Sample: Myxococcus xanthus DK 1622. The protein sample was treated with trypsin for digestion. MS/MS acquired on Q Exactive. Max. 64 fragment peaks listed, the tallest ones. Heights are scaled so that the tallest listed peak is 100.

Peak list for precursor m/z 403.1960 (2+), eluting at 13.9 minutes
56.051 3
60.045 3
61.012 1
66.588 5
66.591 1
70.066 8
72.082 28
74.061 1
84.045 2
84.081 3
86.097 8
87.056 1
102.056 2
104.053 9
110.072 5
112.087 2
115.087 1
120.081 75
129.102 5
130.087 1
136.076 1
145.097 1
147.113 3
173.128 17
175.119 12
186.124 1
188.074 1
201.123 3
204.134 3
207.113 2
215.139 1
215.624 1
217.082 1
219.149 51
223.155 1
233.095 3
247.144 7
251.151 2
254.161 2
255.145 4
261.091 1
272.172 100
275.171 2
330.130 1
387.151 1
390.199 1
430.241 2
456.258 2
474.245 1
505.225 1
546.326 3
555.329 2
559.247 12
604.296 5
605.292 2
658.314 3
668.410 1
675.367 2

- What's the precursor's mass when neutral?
  Mass (neutral) 804.377 Da, computed as (m/z − 1.00728) × 2.

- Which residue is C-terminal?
  It is arginine (R).

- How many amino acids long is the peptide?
  7 residues in total.

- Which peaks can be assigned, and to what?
  y2 272.172
immonium F 120.081
a2 219.149
immonium V 72.082
y1 175.119
y5 559.247
immonium P 70.066
b2 247.144
y2-NH3 255.145
y6 658.314
y2-H2O 254.161
immonium R-NH3 112.087
int(VGDD) 387.151

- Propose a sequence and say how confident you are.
  - FVGDDPR (good)

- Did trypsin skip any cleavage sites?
  Missed cleavages: none.